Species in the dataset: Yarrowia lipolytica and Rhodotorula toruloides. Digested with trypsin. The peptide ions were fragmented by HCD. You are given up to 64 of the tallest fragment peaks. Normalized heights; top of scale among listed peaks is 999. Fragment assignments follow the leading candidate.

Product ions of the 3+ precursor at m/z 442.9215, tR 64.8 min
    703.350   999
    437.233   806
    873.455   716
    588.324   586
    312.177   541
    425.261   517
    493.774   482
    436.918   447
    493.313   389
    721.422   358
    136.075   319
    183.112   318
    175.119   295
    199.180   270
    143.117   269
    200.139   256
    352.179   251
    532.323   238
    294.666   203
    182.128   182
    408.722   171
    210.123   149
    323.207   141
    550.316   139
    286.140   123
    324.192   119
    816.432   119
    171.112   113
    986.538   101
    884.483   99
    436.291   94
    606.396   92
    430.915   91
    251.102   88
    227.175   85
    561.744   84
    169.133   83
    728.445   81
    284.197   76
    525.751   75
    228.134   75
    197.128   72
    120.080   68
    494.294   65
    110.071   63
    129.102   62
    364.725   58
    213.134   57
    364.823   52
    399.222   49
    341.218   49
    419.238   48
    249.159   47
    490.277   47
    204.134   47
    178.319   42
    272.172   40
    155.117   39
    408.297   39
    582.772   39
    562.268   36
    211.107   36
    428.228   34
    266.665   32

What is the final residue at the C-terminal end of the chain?
Arginine [R].

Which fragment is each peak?
175.119	y1+
312.177	y2+
425.261	y3+
213.134	y3++
588.324	y4+
294.666	y4++
703.350	y5+
352.179	y5++
816.432	y6+
408.722	y6++
873.455	y7+
437.233	y7++
986.538	y8+
493.774	y8++
550.316	y9++
228.134	b2+
341.218	b3+
428.228	y7-H2O++
210.123	b2-H2O+
211.107	b2-NH3+
323.207	b3-H2O+
324.192	b3-NH3+
436.291	b4-H2O+
493.313	b5-H2O+
494.294	b5-NH3+
606.396	b6-H2O+
721.422	b7-H2O+
884.483	b8-H2O+
200.139	a2+
436.918	p-H2O+++
143.117	LG-CO internal
171.112	LG internal
199.180	LL-CO internal
227.175	LL internal
284.197	LLG internal
286.140	GLD internal
399.222	LGLD internal
110.071	imm H
136.075	imm Y

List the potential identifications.
QVLLGLDYIHR
Assignment confidence: probable, 95%

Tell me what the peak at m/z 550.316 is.
The ion at m/z 550.316 is y9++, corresponding to the last 9 residues (LLGLDYIHR), charge 2+.